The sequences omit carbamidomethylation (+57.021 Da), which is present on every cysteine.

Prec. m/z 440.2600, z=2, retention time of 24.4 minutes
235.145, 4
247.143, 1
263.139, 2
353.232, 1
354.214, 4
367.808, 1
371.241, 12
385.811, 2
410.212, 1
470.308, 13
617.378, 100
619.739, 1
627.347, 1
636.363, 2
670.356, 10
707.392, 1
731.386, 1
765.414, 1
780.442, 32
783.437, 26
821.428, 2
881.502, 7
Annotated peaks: y3 +PVR (371.241), y4 +V (470.308), y5 +F (617.378), y6 +Y (780.442), b2 +VY (263.139), b3 +F (410.212), y3-H2O (353.232), y3-NH3 (354.214), a2 (235.145), int FV (247.143)
Peptide candidates:
* VYFVPVR	0.99
Mods: none | Elemental formula: C44H66N10O9 | Calculated mass: 878.5014 Da | Share of listed intensity explained: 75% | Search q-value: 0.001 | Residues the ladder does not order: P5-R7

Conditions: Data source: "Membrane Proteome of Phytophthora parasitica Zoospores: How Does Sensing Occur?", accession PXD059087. Biological source: Phytophthora nicotianae. Sample details: material: zoospore cell body membrane fraction; time: zoospore stage; medium: V8 liquid medium, then 2% water agar for 7 days, zoospores released in water; extract: membrane-enriched (Mem-PER), SDS-PAGE gel band in-gel tryptic digest. Digest: trypsin. Note that the instrument was timsTOF Pro.